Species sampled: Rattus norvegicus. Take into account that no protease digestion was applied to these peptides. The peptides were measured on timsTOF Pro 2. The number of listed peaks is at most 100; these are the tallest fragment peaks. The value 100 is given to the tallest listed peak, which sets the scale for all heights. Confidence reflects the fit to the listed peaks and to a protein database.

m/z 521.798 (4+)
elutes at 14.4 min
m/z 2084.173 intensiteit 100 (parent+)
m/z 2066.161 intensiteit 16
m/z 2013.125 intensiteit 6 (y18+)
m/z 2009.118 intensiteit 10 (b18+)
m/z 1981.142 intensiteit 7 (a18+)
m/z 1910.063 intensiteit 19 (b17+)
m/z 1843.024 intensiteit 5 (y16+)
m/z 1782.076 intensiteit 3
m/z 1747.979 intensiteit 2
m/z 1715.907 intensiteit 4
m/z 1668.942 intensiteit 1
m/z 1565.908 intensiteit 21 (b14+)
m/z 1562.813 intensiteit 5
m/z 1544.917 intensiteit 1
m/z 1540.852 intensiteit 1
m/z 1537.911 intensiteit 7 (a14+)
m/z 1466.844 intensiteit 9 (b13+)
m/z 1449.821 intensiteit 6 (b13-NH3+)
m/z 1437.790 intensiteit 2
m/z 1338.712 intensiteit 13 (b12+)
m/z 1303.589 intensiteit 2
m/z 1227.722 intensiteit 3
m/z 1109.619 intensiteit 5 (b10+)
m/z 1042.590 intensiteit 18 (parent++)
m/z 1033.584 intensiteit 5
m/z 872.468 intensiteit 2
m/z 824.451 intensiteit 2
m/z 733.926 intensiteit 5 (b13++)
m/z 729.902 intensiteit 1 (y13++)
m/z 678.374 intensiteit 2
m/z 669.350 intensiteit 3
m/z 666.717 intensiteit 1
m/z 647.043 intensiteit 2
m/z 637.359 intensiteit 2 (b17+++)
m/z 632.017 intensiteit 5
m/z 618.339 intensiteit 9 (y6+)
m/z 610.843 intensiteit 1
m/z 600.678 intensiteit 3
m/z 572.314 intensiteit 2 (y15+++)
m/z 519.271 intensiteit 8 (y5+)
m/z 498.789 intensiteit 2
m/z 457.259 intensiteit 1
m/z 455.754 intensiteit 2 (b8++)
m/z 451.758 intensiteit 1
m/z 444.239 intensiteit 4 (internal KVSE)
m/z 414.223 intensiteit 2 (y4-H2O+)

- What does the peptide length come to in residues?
  Number of residues: 19.

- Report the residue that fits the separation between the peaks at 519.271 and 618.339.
  gap=99.068; residue=valine (V); residue mass=99.068

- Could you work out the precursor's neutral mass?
  2083.163 Da, obtained as 4 × (m/z − 1.00728).

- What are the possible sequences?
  {"AGLKKQFHKATQKVSEKVG": 0.99}

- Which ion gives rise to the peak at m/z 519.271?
  Identity of m/z 519.271: y5+ - the last 5 residues (SEKVG), charge 1+.

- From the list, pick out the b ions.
  b8, b10, b12, b13, b14, b17 and b18.

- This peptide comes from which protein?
  Endophilin-A1 (Sh3gl2, O35179), residues 4 to 22.